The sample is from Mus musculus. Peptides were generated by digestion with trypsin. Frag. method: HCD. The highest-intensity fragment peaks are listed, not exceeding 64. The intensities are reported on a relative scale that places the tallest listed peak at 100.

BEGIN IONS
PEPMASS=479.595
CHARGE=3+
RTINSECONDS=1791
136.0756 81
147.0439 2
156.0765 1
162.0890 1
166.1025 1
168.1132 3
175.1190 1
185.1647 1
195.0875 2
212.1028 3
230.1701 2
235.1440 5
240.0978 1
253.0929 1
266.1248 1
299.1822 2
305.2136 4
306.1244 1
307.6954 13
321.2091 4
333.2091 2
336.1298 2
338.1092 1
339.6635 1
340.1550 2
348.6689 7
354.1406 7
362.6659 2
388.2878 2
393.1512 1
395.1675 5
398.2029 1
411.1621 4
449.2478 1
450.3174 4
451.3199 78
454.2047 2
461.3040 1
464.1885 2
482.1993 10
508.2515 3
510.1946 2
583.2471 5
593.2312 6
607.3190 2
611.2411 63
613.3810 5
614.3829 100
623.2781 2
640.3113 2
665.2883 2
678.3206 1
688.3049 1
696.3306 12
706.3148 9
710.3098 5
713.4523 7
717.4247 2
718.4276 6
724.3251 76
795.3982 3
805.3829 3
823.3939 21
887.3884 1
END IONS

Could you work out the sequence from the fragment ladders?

Charge 3+ and m/z 479.595 put the neutral mass of the precursor at 1435.763 Da.

The y ladder begins at 19.018 (water plus a proton) and is read from the C-terminus:
y1 451.3199: +432.3021 = K(+304.21)
y2 614.3829: +163.0630 = Y
y3 713.4523: +99.0694 = V
Last y ion to MH+: 723.32 = a stretch that the mass alone does not identify

b series, read from the N-terminus, starting from a proton (1.007):
b? 354.1406: +353.1333 = a stretch that the mass alone does not identify
b? 411.1621: +57.0215 = G
b? 482.1993: +71.0372 = A
b? 611.2411: +129.0418 = E
b? 724.3251: +113.0840 = L/I
b? 823.3939: +99.0688 = V
MH+ less water exceeds the last b ion by 595.37, corresponding to a gap that could be K(+304.21) + Y

From these steps alone: <353.1333>GAELVYK(+304.21). Any L could be I.

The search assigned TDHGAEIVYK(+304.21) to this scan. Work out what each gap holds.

- TDH: calculated 353.134, observed 353.1333
Calculated mass 1435.763 Da; observed 1435.763 Da.

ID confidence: 0.99
Marked peaks: imm(Y) (136.08), internal HG (195.09), internal DH (253.09), internal HGA (266.12), y2-NH3++ (299.18), tag ion (305.21), b6++ (306.12), y2++ (307.70), b3-H2O (336.13), b3 (354.14), b7++ (362.67), b4-H2O (393.15), internal HGAE (395.17), b4 (411.16), y1 (451.32), a5 (454.20), b5-H2O (464.19), b5 (482.20), a6 (583.25), b6-H2O (593.23), b6 (611.24), y2 (614.38), a7 (696.33), b7-H2O (706.31), y3 (713.45), b7 (724.33), a8 (795.40), b8-H2O (805.38), b8 (823.39)